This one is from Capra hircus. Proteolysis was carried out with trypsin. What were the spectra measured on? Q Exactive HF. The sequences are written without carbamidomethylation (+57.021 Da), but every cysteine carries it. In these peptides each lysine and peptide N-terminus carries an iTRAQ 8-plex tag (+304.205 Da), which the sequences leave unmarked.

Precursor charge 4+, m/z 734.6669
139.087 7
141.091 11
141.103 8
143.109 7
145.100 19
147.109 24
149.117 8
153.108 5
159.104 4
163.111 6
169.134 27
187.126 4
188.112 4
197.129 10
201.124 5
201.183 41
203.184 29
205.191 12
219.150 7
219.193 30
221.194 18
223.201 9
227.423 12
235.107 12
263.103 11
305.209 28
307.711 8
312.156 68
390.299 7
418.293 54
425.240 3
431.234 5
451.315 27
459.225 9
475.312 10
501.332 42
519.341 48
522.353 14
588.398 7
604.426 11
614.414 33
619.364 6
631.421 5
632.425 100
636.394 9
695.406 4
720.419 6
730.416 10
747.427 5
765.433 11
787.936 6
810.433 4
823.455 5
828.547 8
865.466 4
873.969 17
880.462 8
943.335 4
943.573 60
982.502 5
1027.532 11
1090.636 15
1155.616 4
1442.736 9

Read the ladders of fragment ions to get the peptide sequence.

From precursor m/z 734.6669 and charge 4+, the neutral mass comes to 2934.638 Da.

y-ion series, C-terminus onward, starting at 19.018 (water plus a proton):
y1 451.315: +432.297 = K(+304.21)
y2 522.353: +71.038 = A
y3 636.394: +114.041 = N
y4 765.433: +129.039 = E
y5 880.462: +115.029 = D
y6 1027.532: +147.070 = F
Gap between the last y ion and the whole peptide (MH+): 1908.11 = an open gap

The b series goes from the N-terminus, and its starting value is a proton (1.007):
b1 418.293: +417.286 = L/I with the terminal +304.21
b2 519.341: +101.048 = T
b3 632.425: +113.084 = L/I
b5 828.547: +196.122 = perhaps P + V (order unknown)
b6 943.573: +115.026 = D
b7 1090.636: +147.063 = F

Between the cleavages of b 1090.636 and y 1027.532, by the precursor mass: 818.49 = an open gap

Reading, N- to C-terminus: LTL[196.122]DF[818.49]FDENAK (unresolved stretches are given as masses). Leu and Ile weigh the same, so both are written L.

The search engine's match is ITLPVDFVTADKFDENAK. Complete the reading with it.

PV accounts for the 196.122 gap (calc. 196.121).
VTADK[+304.2054] accounts for the 818.49 gap (calc. 818.480).
The peptide's calculated mass is 2934.647 Da.

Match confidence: 0.99
Matched peaks: 632.425 b3; 312.156 internal PVD; 943.573 b6; 418.293 b1; 519.341 b2; 501.332 b2-H2O; 614.414 b3-H2O; 305.209 cleaved tag; 169.134 internal PV-CO; 451.315 y1; 873.969 y10++; 1090.636 b7; 522.353 y2; 235.107 internal DF-CO; 263.103 internal DF; 765.433 y4; 604.426 a3; 1027.532 y6; 730.416 y7++; 197.129 internal PV; 636.394 y3; 828.547 b5; 880.462 y5; 390.299 a1; 787.936 y8++; 619.364 y3-NH3; 720.419 internal TADK; 747.427 y4-H2O; 823.455 y9++; 201.124 internal VT; 865.466 y10-NH3++; 425.240 internal LPVD